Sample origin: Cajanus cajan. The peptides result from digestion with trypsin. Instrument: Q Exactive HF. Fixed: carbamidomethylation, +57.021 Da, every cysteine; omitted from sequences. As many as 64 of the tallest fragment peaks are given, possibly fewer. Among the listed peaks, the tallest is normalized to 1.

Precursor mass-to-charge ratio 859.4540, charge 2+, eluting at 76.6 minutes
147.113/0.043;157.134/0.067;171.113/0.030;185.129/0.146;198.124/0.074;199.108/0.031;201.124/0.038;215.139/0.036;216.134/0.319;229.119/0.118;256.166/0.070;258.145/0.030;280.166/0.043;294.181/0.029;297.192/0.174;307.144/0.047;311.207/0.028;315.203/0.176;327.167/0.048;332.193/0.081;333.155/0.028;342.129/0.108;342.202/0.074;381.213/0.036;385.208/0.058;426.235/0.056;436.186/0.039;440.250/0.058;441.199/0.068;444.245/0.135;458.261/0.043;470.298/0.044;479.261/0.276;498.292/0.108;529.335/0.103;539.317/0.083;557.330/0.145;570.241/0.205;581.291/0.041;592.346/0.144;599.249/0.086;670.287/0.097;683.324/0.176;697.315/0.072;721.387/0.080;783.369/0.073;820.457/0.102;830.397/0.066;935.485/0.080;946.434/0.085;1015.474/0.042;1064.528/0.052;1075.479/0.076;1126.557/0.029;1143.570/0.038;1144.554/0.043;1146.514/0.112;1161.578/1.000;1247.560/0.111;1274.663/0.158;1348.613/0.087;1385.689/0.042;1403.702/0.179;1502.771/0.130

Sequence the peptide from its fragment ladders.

Precursor at m/z 859.4540 and 2+, hence neutral mass 1716.893 Da.

y ions read from the C-terminal end; the starting point is water plus a proton (19.018):
y1 147.113: +128.095 = K
y3 332.193: +185.080 = a gap that may be A + N, or G + Q (this step gives no order)
y4 479.261: +147.068 = F
y5 592.346: +113.085 = L/I
y6 721.387: +129.041 = E
y7 820.457: +99.070 = V
y8 935.485: +115.028 = D
y9 1064.528: +129.043 = E
y10 1161.578: +97.050 = P
y11 1274.663: +113.085 = L/I
y12 1403.702: +129.039 = E
y13 1502.771: +99.069 = V
Whole peptide (MH+) minus the last y ion: 215.13 = a gap that may be K + S (this step gives no order)

b series, N-terminal end first, starting from the mass of a proton (1.007):
b2 216.134: +215.127 = a gap that may be K + S (this step gives no order)
b3 315.203: +99.069 = V
b4 444.245: +129.042 = E
b5 557.330: +113.085 = L/I
b(n) 1126.557: +569.227 = an open gap

From these steps alone: [gap 215.127]VELPEDVELF[gap 185.080]K. Read L as L or I.

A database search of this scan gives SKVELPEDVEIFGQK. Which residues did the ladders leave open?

215.127: SK, 215.127 by calculation
185.080: GQ, 185.080 by calculation
Calculated mass 1716.893 Da; observed 1716.893 Da.

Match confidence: firm
Ion assignments:
* 1161.578 = y10
* 216.134 = b2
* 479.261 = y4
* 570.241 = internal PEDVE
* 1403.702 = y12
* 315.203 = b3
* 683.324 = internal PEDVEI
* 297.192 = b3-H2O
* 1274.663 = y11
* 557.330 = b5
* 592.346 = y5
* 444.245 = b4
* 1502.771 = y13
* 229.119 = internal VE
* 342.129 = internal PED
* 529.335 = a5
* 820.457 = y7
* 539.317 = b5-H2O
* 332.193 = y3
* 721.387 = y6
* 935.485 = y8
* 198.124 = b2-H2O
* 342.202 = internal VEL
* 441.199 = internal PEDV
* 426.235 = b4-H2O
* 1064.528 = y9
* 470.298 = internal KVEL
* 1144.554 = y10-NH3
* 147.113 = y1
* 1385.689 = y12-H2O
* 581.291 = y10++
* 201.124 = internal VE-CO
* 1143.570 = y10-H2O
* 199.108 = b2-NH3
* 258.145 = y2-NH3
* 1126.557 = b10
* 333.155 = internal FGQ